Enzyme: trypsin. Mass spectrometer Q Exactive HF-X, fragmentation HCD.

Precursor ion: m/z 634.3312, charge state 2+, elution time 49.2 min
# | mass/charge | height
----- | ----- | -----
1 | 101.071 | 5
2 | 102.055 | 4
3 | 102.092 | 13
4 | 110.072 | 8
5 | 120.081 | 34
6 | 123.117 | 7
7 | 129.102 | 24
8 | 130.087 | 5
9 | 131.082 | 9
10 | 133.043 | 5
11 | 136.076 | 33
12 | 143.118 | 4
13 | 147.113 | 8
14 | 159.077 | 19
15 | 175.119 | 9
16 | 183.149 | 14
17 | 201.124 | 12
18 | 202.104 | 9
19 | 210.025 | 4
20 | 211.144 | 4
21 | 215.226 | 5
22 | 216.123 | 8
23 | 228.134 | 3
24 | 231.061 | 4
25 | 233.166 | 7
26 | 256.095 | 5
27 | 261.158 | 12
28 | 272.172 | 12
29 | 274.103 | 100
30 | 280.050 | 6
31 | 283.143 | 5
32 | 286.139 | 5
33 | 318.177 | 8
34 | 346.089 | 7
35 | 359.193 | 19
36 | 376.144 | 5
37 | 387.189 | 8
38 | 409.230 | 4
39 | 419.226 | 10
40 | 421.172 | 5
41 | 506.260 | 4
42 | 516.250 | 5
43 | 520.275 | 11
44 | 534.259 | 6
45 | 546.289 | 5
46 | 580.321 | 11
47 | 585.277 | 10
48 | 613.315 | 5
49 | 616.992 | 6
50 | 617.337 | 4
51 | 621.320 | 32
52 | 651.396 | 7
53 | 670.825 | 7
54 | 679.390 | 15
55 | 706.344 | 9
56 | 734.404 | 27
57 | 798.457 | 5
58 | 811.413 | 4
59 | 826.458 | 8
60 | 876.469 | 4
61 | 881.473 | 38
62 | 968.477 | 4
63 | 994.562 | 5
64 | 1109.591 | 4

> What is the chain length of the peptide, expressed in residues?
It has 12 residues.

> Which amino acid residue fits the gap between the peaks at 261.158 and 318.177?
The match is glycine (G): gap 57.019, residue mass 57.021.

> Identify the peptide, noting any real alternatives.
1) TGDIFITTTGNK - 99%

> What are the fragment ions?
y1 at 147.113 | y2 at 261.158 | y3 at 318.177 | y4 at 419.226 | y5 at 520.275 | y6 at 621.320 | y7 at 734.404 | y8 at 881.473 | y9 at 994.562 | y10 at 1109.591 | b2 at 159.077 | b3 at 274.103 | b4 at 387.189 | b5 at 534.259 | y1-H2O at 129.102 | y1-NH3 at 130.087 | y7-NH3²⁺ at 359.193 | y10-H2O²⁺ at 546.289 | b3-H2O at 256.095 | b5-H2O at 516.250 | a2 at 131.082 | a5 at 506.260 | GDI internal at 286.139 | imm. F at 120.081

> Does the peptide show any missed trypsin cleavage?
No missed sites.